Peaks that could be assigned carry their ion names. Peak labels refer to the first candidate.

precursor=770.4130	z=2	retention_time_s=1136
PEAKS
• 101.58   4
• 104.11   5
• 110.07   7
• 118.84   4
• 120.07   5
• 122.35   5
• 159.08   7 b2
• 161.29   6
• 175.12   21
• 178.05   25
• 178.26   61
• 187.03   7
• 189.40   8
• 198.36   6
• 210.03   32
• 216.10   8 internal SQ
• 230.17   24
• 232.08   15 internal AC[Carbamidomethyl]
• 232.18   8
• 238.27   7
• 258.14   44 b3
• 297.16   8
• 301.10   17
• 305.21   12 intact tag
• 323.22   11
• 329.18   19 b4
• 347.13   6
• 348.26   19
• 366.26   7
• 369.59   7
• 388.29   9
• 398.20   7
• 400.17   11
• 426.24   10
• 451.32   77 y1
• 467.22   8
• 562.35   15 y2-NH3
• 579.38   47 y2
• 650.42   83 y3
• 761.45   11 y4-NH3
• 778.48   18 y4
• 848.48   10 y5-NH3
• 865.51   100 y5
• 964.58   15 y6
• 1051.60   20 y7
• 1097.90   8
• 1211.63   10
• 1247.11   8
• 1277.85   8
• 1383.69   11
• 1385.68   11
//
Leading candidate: TGVAC[Carbamidomethyl]SVSQAQK[TMTpro]
Assignment confidence: 99%
Mods: carbamidomethylation on C5 and a TMTpro tag on K12
Calculated monoisotopic mass: 1538.8047 Da
Intensity explained: 55%
Observed mass: 1538.811 Da
Residues the ladder does not order: T1-G2

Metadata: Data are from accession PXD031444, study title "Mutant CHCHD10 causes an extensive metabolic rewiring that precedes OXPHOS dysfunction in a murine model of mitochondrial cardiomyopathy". The sample was taken from Mus musculus. The sample: material: heart. Digestion of the proteins employed trypsin. Acquisition details: instrument Orbitrap Fusion Lumos, fragmentation HCD.